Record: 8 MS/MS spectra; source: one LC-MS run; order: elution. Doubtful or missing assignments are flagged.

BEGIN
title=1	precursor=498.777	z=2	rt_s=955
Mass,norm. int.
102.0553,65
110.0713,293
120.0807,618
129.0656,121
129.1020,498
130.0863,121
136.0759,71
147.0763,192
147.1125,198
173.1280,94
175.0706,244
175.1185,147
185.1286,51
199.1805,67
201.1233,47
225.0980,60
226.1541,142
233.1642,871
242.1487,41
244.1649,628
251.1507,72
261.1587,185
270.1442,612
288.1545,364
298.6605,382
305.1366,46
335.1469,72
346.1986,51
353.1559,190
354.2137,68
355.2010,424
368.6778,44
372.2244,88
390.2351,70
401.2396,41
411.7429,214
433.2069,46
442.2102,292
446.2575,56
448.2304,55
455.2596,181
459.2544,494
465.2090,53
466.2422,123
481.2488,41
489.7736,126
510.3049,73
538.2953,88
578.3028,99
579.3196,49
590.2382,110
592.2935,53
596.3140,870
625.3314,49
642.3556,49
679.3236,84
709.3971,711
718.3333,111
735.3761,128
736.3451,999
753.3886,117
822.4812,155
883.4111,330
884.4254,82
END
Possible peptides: {"SSILHSQPK": "likely, 65%", "SSLLHSQPK": "long shot, 35%"}
Mass alone cannot separate the I and L versions.
Interpreted peaks (top candidate): imm(H) at 110.0713, y1-H2O at 129.1020, y1-NH3 at 130.0863, a2 at 147.0763, y1 at 147.1125, int. SI-CO at 173.1280, b2 at 175.0706, int. SI at 201.1233, int. HS at 225.0980, y2-H2O at 226.1541, y2 at 244.1649, int. LH at 251.1507, b3-H2O at 270.1442, b3 at 288.1545, y5^2 at 298.6605, int. HSQ-H2O at 335.1469, y6-H2O^2 at 346.1986, int. HSQ at 353.1559, y3-H2O at 354.2137, y6^2 at 355.2010, y3 at 372.2244, b4 at 401.2396, y7^2 at 411.7429, y8-H2O^2 at 446.2575, y8^2 at 455.2596, y4 at 459.2544, int. LHSQ at 466.2422, precursor-H2O^2 at 489.7736, a5 at 510.3049, b5 at 538.2953, y5-H2O at 578.3028, y5 at 596.3140, b6 at 625.3314, y6 at 709.3971, b7-H2O at 735.3761, b7 at 753.3886, y7 at 822.4812

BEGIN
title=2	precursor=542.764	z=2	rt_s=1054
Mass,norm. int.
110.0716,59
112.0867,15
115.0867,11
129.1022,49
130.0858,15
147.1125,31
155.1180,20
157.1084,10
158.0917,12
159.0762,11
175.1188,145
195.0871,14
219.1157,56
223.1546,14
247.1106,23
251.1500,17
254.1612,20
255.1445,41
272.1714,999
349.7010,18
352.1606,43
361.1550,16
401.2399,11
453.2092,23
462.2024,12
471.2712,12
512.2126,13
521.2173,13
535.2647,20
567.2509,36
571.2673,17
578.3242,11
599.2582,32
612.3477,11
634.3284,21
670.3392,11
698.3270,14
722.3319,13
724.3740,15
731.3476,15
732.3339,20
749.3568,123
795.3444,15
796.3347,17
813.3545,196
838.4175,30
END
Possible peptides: {"M[Oxidation]VNTHVDPR": "near certain, 99%"}
Bonds covered: 7 of 8
Protein match: non-specific serine/threonine protein kinase (AXG93_3960s1100, A0A176VIS6)
Residues: 633-641
Interpreted peaks: imm(H) at 110.0716, imm(R-NH3) at 112.0867, y1-H2O at 157.1084, y1-NH3 at 158.0917, y1 at 175.1188, a2 at 219.1157, b2 at 247.1106, y2-H2O at 254.1612, y2-NH3 at 255.1445, y2 at 272.1714, int. HVD at 352.1606, b3 at 361.1550, int. THVD at 453.2092, b4 at 462.2024, b5-CH4SO at 535.2647, a5 at 571.2673, b5 at 599.2582, b6-CH4SO at 634.3284, b6 at 698.3270, y6 at 724.3740, b7-CH4SO at 749.3568, b7-H2O at 795.3444, b7-NH3 at 796.3347, b7 at 813.3545, y7 at 838.4175

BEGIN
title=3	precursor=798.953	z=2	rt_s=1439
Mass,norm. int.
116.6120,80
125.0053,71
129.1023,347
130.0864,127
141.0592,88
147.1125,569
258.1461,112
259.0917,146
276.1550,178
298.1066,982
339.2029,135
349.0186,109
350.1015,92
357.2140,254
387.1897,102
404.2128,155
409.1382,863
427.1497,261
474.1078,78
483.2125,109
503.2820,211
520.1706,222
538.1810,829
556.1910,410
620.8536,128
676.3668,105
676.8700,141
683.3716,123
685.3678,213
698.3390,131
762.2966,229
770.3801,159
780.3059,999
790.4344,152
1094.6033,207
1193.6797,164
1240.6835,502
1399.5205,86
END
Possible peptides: {"KVEPVKQDAVVQEK": "very likely, 90%"}
Bonds covered: 6 of 13
Protein match: CS domain-containing protein (AXG93_4697s1080, A0A176VQ92)
Residues: 124-137
Interpreted peaks: y1-H2O at 129.1023, y1-NH3 at 130.0864, y1 at 147.1125, y2-H2O at 258.1461, y2 at 276.1550, b3-H2O at 339.2029, b3 at 357.2140, y3-NH3 at 387.1897, y3 at 404.2128, y4 at 503.2820, y11^2 at 620.8536, y12-H2O^2 at 676.3668, y12-H2O^2 13C at 676.8700, y12^2 at 685.3678, precursor-NH3^2 at 790.4344, b10 at 1094.6033, b11 at 1193.6797, y11 at 1240.6835

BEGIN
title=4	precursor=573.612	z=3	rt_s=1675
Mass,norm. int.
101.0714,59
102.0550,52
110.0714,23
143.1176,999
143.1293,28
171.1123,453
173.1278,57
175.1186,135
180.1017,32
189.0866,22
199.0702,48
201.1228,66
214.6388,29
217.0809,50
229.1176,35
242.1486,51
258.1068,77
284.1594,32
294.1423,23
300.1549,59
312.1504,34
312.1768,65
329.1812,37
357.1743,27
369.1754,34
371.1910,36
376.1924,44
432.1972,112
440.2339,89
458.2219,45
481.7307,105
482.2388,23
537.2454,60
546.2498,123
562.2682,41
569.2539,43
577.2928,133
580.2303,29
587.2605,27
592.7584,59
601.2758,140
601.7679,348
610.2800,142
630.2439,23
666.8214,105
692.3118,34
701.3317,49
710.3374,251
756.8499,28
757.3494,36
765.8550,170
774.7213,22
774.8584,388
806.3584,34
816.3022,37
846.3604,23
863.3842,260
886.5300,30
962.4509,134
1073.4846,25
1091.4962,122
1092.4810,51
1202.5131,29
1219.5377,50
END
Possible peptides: {"AVESIQEVGNDHQHR": "near certain, 99%"}
Bonds covered: 12 of 14
Interpreted peaks: imm(Q) at 101.0714, imm(E) at 102.0550, imm(H) at 110.0714, a2 at 143.1176, b2 at 171.1123, int. SI-CO at 173.1278, y1 at 175.1186, int. ES-CO at 189.0866, int. ES-H2O at 199.0702, int. SI at 201.1228, int. ES at 217.0809, int. VE at 229.1176, int. IQ at 242.1486, int. QE at 258.1068, b3 at 300.1549, y2 at 312.1768, int. SIQ at 329.1812, int. QEV at 357.1743, b4-H2O at 369.1754, int. IQE at 371.1910, y7^2 at 432.1972, y3 at 440.2339, int. ESIQ at 458.2219, y8^2 at 481.7307, y9-H2O^2 at 537.2454, y9^2 at 546.2498, y4 at 577.2928, y10-H2O^2 at 601.2758, y10-NH3^2 at 601.7679, y10^2 at 610.2800, y11^2 at 666.8214, y12-H2O^2 at 701.3317, y12^2 at 710.3374, y13-H2O^2 at 765.8550, y13^2 at 774.8584, y6 at 806.3584, y7-NH3 at 846.3604, y7 at 863.3842, y8 at 962.4509, y9-H2O at 1073.4846, y9 at 1091.4962

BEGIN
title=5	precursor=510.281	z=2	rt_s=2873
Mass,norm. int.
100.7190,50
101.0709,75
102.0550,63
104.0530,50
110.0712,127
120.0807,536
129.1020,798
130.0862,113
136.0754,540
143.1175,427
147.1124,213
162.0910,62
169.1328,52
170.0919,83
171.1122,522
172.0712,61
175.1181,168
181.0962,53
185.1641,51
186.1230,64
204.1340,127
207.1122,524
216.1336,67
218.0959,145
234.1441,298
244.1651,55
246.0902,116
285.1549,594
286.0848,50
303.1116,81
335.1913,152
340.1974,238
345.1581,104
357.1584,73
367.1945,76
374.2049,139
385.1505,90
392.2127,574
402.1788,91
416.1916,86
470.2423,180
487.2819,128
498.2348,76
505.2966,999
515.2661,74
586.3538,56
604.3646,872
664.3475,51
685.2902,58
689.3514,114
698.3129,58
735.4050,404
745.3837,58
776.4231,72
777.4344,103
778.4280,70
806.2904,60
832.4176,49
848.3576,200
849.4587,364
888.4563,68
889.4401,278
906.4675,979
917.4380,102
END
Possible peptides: {"LGNMVLGTSK": "near certain, 99%"}
Bonds covered: 9 of 9
Protein match: formate--tetrahydrofolate ligase (Mp_7g15390, A0AAF6BZV5)
Residues: 285-294
Interpreted peaks: imm(M) at 104.0530, y1-H2O at 129.1020, y1-NH3 at 130.0862, a2 at 143.1175, y1 at 147.1124, b2 at 171.1122, int. GN at 172.0712, y2-H2O at 216.1336, int. NM-CO at 218.0959, y2 at 234.1441, int. NM at 246.0902, b3 at 285.1549, int. GNM at 303.1116, y3 at 335.1913, int. NMV at 345.1581, y4-H2O at 374.2049, y4 at 392.2127, int. GNMV at 402.1788, b4 at 416.1916, y5-H2O at 487.2819, b5-NH3 at 498.2348, y5 at 505.2966, b5 at 515.2661, y6-H2O at 586.3538, y6 at 604.3646, y7 at 735.4050, y8-NH3 at 832.4176, y9-H2O at 888.4563, y9-NH3 at 889.4401, y9 at 906.4675

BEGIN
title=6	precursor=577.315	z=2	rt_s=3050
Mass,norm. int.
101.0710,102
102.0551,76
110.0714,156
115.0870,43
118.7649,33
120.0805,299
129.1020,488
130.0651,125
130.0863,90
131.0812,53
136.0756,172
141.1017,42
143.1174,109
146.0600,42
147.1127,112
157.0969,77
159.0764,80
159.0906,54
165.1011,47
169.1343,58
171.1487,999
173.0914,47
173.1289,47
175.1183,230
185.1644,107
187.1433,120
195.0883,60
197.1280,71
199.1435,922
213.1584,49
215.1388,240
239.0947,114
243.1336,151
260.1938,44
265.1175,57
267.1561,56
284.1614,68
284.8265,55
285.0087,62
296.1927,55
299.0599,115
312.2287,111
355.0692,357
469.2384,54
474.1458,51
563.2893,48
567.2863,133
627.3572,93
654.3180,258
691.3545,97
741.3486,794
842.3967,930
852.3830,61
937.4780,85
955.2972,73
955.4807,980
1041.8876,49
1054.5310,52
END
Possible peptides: {"VVLTSSSSAFR": "near certain, 99%"}
Bonds covered: 6 of 10
Protein match: NAD-dependent epimerase/dehydratase domain-containing protein (AXG93_815s1630, A0A176W0A0)
Residues: 128-138
Interpreted peaks: imm(F) at 120.0805, int. SA-CO at 131.0812, int. SA at 159.0764, a2 at 171.1487, y1 at 175.1183, int. VL-CO at 185.1644, int. LT-CO at 187.1433, int. LT-H2O at 197.1280, b2 at 199.1435, int. VL at 213.1584, int. LT at 215.1388, b3 at 312.2287, y9-H2O^2 at 469.2384, y5 at 567.2863, y6 at 654.3180, y7 at 741.3486, y8 at 842.3967, y9-H2O at 937.4780, y9 at 955.4807

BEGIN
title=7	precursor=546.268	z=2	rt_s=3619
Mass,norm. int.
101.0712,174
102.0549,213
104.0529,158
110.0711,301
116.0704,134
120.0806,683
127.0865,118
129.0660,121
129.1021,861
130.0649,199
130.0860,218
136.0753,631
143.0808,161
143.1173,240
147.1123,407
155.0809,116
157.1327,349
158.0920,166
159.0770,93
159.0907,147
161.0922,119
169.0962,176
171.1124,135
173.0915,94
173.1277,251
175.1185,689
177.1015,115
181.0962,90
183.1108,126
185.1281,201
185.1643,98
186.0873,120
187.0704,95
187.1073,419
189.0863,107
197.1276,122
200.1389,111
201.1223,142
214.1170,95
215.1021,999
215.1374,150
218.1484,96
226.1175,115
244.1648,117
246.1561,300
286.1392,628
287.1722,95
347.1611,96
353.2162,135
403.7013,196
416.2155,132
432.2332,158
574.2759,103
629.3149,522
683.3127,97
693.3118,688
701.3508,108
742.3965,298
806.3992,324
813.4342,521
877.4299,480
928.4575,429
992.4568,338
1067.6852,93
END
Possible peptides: {"VDALM[Oxidation]NWAR": "near certain, 99%"}
Bonds covered: 7 of 8
Protein match: NADH:ubiquinone oxidoreductase-like 20kDa subunit domain-containing protein (AXG93_3102s1310, A0A176W8G8)
Residues: 65-73
Interpreted peaks: imm(M) at 104.0529, y1-NH3 at 158.0920, imm(W) at 159.0907, y1 at 175.1185, a2 at 187.1073, b2 at 215.1021, y2 at 246.1561, b3 at 286.1392, y5^2 at 347.1611, y6^2 at 403.7013, y3 at 432.2332, y5-CH4SO at 629.3149, y5 at 693.3118, y6-CH4SO at 742.3965, y6 at 806.3992, y7-CH4SO at 813.4342, y7 at 877.4299, y8-CH4SO at 928.4575, y8 at 992.4568

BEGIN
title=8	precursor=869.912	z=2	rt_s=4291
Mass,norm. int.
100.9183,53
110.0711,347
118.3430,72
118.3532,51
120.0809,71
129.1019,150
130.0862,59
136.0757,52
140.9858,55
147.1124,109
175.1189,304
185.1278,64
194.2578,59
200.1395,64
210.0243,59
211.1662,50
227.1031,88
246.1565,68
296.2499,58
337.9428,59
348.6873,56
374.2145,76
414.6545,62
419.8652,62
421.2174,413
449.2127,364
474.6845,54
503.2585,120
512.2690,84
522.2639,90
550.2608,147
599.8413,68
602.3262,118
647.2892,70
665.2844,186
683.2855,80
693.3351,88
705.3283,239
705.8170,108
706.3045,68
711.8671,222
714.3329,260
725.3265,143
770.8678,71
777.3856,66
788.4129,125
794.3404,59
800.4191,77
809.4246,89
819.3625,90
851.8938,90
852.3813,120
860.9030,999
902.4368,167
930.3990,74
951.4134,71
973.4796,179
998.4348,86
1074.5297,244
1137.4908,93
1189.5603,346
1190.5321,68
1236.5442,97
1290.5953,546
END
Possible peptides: {"[Gln->pyro-Glu]-QSLHTDTANWVEQAR": "near certain, 99%"}
Bonds covered: 13 of 14
Interpreted peaks: imm(H) at 110.0711, y1 at 175.1189, y2 at 246.1565, y3 at 374.2145, a4 at 421.2174, b4 at 449.2127, y4 at 503.2585, a5 at 522.2639, b5 at 550.2608, y5 at 602.3262, b6-H2O at 647.2892, b6 at 665.2844, y12-H2O^2 at 705.3283, y12-NH3^2 at 705.8170, y12^2 at 714.3329, y13^2 at 770.8678, y6 at 788.4129, b8-H2O at 819.3625, precursor-H2O^2 at 860.9030, y7 at 902.4368, b9 at 951.4134, y8 at 973.4796, y9 at 1074.5297, b10 at 1137.4908, y10 at 1189.5603, b11 at 1236.5442, y11 at 1290.5953

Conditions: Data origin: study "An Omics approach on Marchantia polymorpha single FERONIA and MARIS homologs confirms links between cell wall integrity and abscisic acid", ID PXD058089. The sample was obtained from Marchantia polymorpha. Recorded for this sample: run type: fraction series; material: thallus with rhizoids; pooled conditions: Tak-1, Tak-2, Mpfer-1, Mpmri-1; extract: strong cation exchange fractionation; fraction: SCX fraction 8. The peptides result from digestion with trypsin. Spectra from Q Exactive Plus, fragmentation method HCD.